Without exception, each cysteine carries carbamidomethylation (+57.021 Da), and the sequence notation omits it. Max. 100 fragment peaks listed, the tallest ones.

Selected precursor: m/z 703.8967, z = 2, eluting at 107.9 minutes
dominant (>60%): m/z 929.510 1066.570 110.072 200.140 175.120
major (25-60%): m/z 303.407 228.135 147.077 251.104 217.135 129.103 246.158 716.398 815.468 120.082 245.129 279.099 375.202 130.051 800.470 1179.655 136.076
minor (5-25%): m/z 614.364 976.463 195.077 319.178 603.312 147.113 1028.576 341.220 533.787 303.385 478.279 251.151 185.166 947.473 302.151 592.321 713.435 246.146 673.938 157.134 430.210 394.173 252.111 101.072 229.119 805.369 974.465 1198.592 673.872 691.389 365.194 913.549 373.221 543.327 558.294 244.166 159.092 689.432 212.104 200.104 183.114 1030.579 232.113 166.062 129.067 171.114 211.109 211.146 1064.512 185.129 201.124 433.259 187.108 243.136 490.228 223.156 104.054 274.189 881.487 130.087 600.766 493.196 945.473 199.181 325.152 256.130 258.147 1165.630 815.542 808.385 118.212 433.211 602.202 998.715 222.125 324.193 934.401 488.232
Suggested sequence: NLLHNVLLDEAR - 99%
Mods: none
Molecular formula: C61H103N19O19
Precursor error: +7.9 ppm
Protein match: Large ribosomal subunit protein bL17m (mRpL17, Q9W0S6)
Neutral mass: 1405.779 Da
Ion assignments:
929.510 y(8)
1066.570 y(9)
110.072 H immonium
200.140 a(2)
175.120 y(1)
228.135 b(2)
246.158 y(2)
716.398 y(6)
815.468 y(7)
375.202 y(3)
1179.655 y(10)
603.312 y(5)
341.220 b(3)
533.787 y(9)^2
478.279 b(4)
592.321 b(5)
691.389 b(6)
365.194 int. LHN
211.109 b(2)-NH3
490.228 y(4)
324.193 b(3)-NH3

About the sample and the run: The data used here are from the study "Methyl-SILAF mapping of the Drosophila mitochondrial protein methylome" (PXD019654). The sample was sourced from Drosophila melanogaster. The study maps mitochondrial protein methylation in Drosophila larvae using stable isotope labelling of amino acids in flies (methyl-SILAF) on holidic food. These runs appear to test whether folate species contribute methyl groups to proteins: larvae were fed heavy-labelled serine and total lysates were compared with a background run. Digest: trypsin. Fragmentation was done with HCD.